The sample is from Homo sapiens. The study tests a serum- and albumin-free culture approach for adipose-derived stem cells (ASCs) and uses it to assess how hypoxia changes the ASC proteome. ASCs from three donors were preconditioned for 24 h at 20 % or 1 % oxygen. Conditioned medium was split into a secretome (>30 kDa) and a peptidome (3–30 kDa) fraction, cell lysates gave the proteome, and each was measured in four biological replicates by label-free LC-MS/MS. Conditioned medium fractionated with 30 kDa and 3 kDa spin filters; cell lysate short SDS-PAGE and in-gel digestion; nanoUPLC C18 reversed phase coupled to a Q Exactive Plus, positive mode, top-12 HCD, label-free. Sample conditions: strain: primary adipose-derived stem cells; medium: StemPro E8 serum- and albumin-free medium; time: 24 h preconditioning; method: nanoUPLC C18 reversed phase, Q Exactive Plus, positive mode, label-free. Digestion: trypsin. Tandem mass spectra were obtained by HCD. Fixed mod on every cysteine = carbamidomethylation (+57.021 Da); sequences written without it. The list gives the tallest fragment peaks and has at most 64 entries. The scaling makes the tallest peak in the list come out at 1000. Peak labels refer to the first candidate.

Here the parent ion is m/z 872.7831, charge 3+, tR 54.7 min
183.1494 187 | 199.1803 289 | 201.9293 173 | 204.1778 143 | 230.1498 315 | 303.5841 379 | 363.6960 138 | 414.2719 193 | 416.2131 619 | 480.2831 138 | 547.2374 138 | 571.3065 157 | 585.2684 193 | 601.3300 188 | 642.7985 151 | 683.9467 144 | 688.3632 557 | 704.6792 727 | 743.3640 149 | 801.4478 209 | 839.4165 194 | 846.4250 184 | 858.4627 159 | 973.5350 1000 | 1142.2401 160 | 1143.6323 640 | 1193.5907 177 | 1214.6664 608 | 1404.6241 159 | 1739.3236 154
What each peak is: y4 (416.2131), y6 (601.3300), y7 (688.3632), y8 (801.4478), y10 (973.5350), y12 (1143.6323), y13 (1214.6664), y25++ (1193.5907), b2 (230.1498), b13-H2O++ (642.7985), internal PQDMI (585.2684)
Peptide: TKPQDMISAGGESVAGITAISGKPGDK at M+1
Confidence: probable, 90%
Could also be: nothing close
Mods: none
Molecular formula: C110H187N31O40S
Calculated mass: 2614.3272 Da
Explained intensity: 54%
Observed mass: 2615.327 Da (M+1 peak)